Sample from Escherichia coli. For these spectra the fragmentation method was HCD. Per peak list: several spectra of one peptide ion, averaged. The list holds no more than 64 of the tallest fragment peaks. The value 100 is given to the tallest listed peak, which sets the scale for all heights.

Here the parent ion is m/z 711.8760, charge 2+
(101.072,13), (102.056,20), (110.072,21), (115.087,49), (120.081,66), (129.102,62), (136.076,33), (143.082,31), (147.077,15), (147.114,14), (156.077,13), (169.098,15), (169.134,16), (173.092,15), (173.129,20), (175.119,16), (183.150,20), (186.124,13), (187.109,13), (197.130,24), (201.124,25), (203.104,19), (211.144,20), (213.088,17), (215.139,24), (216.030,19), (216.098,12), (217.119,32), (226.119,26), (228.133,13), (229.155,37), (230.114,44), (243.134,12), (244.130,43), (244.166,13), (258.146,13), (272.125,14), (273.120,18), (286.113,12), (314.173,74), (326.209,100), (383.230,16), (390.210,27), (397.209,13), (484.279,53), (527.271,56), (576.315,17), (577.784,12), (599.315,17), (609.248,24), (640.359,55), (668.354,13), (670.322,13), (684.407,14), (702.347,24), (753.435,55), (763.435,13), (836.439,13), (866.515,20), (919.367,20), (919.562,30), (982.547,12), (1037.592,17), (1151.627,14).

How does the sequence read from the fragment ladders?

The precursor has m/z 711.8760 and charge 2+, which gives a neutral mass of 1421.737 Da.

y ions read from the C-terminal end; the starting point is water plus a proton (19.018):
y1 175.119: +156.101 = R
y3 390.210: +215.091 = a gap that fits N + T, or Q + S (order open)
y4 527.271: +137.061 = H
y5 640.359: +113.088 = L/I
y6 753.435: +113.076 = L/I
y7 866.515: +113.080 = L/I
y9 1037.592: +171.077 = a gap that fits G + N (order open)
y10 1151.627: +114.035 = N
From the last y ion to the intact peptide (MH+): 271.12 = a gap that fits D + R (order open)

The b ladder begins at 1.007 (a proton) and is read from the N-terminus:
b? 143.082: +142.075 = possibly A + A
b? 272.125: +129.043 = E
b? 670.322: +398.197 = unidentified residues

Partial sequence: {142.075}EN{171.077}LLLH{215.091}R. Any L could be I.

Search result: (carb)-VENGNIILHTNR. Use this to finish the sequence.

The gap of 142.075 is (carb)-V, calculated 142.074.
The gap of 171.077 is GN, calculated 171.064.
The gap of 215.091 is TN, calculated 215.091.
Total: 1421.738 Da calculated, 1421.737 Da from the precursor.

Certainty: very strong
Assignments: 102.056 immonium E | 110.072 immonium H | 115.087 a1 | 143.082 b1 | 175.119 y1 | 244.130 a2 | 272.125 b2 | 286.113 int(NGN) | 390.210 y3 | 527.271 y4 | 576.315 y10++ | 640.359 y5 | 670.322 b6 | 753.435 y6 | 866.515 y7 | 1037.592 y9 | 1151.627 y10